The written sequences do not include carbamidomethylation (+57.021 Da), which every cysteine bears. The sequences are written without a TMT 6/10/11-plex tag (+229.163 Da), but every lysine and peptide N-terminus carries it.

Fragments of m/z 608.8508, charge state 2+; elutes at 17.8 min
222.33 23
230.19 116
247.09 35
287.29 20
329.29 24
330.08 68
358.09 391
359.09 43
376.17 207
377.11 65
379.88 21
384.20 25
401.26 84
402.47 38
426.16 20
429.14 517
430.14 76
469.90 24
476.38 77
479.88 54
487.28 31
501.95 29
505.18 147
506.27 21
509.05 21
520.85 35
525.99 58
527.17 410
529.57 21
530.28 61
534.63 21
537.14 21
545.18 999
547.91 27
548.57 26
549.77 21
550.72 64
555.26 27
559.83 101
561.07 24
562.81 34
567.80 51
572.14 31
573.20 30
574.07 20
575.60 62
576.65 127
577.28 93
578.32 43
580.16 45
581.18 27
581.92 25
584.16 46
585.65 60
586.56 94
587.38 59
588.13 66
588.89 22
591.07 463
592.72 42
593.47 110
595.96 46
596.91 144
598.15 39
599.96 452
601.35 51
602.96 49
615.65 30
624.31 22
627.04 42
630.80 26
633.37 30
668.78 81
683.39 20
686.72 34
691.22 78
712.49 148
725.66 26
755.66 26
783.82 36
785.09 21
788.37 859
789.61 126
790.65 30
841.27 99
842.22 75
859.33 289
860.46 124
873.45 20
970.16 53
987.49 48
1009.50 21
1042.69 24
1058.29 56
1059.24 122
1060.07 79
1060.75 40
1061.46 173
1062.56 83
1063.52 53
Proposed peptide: QAPGEEK
Certainty: 75%
Other contenders: QPEGAEK [5%]
Neutral mass: 1215.687 Da
Labelled peaks (top candidate):
330.08: a1
358.09: b1
376.17: y1
377.11: y1 isotope
401.26: a2
429.14: b2
505.18: y2
506.27: y2 isotope
599.96: prec-H2O^2
691.22: y4
788.37: y5
841.27: b6
859.33: y6
860.46: y6 isotope

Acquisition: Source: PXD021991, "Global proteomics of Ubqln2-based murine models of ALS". The study's record names Homo sapiens and Mus musculus. Conditions of this sample: material: hippocampus; tmt channels: Ubqln2 knockout and wild type littermates mixed; method: TMT10-plex SPS-MS3, Orbitrap Fusion; fraction: 8. Protease: trypsin. Fragmentation technique: CID. Low-resolution MS/MS; allow 0.5 m/z on fragment masses.